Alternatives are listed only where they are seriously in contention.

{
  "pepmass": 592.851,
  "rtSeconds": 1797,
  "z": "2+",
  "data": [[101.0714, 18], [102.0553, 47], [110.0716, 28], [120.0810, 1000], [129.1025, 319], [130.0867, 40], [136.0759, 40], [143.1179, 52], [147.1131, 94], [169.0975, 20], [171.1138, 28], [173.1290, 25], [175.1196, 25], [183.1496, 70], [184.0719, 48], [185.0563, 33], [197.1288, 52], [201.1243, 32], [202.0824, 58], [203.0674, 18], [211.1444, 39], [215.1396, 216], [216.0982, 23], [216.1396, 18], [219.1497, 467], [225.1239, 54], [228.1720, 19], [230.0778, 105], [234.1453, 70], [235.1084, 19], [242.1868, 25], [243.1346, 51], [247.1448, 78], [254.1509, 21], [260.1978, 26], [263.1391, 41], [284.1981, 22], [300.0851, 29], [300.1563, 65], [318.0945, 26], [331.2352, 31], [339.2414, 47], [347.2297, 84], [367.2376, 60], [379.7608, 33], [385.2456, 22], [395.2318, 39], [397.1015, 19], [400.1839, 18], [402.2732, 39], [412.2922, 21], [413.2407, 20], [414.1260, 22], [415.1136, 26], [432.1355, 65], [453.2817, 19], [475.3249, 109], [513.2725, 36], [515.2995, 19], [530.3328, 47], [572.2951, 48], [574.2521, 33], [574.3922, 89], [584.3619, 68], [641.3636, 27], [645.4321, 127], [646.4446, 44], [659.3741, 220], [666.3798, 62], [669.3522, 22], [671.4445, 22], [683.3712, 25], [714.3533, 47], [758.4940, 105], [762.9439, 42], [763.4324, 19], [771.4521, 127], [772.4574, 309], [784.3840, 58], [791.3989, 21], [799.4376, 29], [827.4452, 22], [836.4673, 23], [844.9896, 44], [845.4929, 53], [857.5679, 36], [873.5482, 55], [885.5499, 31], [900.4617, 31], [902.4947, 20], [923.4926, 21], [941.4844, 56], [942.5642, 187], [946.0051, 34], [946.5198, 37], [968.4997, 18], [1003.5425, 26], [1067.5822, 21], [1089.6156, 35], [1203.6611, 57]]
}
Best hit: ELGLIEQAALK (99%)
Mods: none | Monoisotopic mass: 1183.6812 Da | Matched intensity: 30% | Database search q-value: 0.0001 | Source protein: 4Fe-4S ferredoxin-type domain-containing protein (MMP0808, Q6LZ21) | Residues: 277-287 | Organism: Methanococcus maripaludis
Peak annotations: 101.0714 (Imm-Q); 102.0553 (a1); 129.1025 (y1-H2O); 130.0867 (y1-NH3); 147.1131 (y1); 215.1396 (a2); 225.1239 (b2-H2O); 242.1868 (y2-H2O); 243.1346 (b2); 260.1978 (y2); 284.1981 (int LGL); 300.1563 (b3); 331.2352 (y3); 385.2456 (y4-NH3); 395.2318 (b4-H2O); 400.1839 (int EQAA); 402.2732 (y4); 413.2407 (b4); 530.3328 (y5); 641.3636 (y6-H2O); 659.3741 (y6); 772.4574 (y7); 885.5499 (y8); 942.5642 (y9)
Likely interfering peptide: FVNDSDFPIKNSEDLAVKLSK, charge 4, m/z 592.31; its peaks: 234.1453 (y2); 247.1448 (b2); 347.2297 (y3); 475.3249 (y4); 574.3922 (y5); 645.4321 (y6); 873.5482 (y8); 1089.6156 (y10); 1203.6611 (y11)

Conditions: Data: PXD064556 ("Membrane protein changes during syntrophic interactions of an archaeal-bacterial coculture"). The study's record names Nitratidesulfovibrio vulgaris str. Hildenborough and Methanococcus maripaludis S2. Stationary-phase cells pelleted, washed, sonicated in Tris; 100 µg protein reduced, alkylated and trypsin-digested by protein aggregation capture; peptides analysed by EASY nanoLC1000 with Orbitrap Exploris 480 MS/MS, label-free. Sample details: treatment: monoculture; material: whole cells; medium: CCMA medium, anaerobic, 37 °C; time: stationary phase. Protein cleavage by trypsin. The measurements used Orbitrap Exploris 480 as the mass spectrometer and HCD for fragmentation.